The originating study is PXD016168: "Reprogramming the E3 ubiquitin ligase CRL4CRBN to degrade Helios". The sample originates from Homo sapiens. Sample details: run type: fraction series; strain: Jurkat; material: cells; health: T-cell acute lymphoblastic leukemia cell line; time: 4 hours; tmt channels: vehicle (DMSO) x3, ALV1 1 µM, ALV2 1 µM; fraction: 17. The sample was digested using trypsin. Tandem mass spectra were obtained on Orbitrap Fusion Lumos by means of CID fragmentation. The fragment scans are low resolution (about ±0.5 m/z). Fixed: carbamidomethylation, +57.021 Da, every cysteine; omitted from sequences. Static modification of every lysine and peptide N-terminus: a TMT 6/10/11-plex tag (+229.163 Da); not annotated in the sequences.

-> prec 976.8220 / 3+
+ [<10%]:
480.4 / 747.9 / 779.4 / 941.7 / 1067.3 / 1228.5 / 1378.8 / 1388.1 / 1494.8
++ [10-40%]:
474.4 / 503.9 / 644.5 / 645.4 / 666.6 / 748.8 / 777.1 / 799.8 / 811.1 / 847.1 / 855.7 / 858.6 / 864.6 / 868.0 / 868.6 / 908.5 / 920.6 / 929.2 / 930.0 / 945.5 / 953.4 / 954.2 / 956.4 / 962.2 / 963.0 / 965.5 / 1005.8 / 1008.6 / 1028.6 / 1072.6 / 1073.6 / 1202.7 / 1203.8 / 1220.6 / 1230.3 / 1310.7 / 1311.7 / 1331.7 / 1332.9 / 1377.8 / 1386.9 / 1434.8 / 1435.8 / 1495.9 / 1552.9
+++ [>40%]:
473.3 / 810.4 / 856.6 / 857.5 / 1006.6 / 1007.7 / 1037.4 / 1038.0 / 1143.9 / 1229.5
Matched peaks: [(856.6, "y(6)"), (1037.4, "b(17)^2"), (1006.6, "b(7)"), (857.5, "y(6) iso1"), (473.3, "y(2)"), (644.5, "y(4)"), (962.2, "y(16)^2"), (666.6, "b(10)^2"), (1072.6, "y(8)"), (929.2, "b(15)^2"), (799.8, "y(13)^2"), (1073.6, "y(8) iso1"), (1434.8, "y(12)"), (855.7, "b(14)^2"), (1377.8, "y(11)"), (1435.8, "y(12) iso1"), (1331.7, "b(10)"), (474.4, "y(2) iso1"), (1202.7, "b(9)"), (503.9, "b(7)^2"), (645.4, "y(4) iso1"), (1332.9, "b(10) iso1"), (747.9, "b(11)^2"), (480.4, "b(2)"), (779.4, "b(5)"), (1494.8, "b(11)"), (1228.5, "b(21)^2"), (1378.8, "y(11) iso1")]
Peptide call: HISPDQVPVEYGGTM(ox)TDPDGNPK, 0.99
Precursor error: +2.2 ppm; Matched intensity: 47%; Backbone bonds with an ion: 12 of 22; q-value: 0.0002; Taxon: Homo sapiens; Observed mass: 2927.444 Da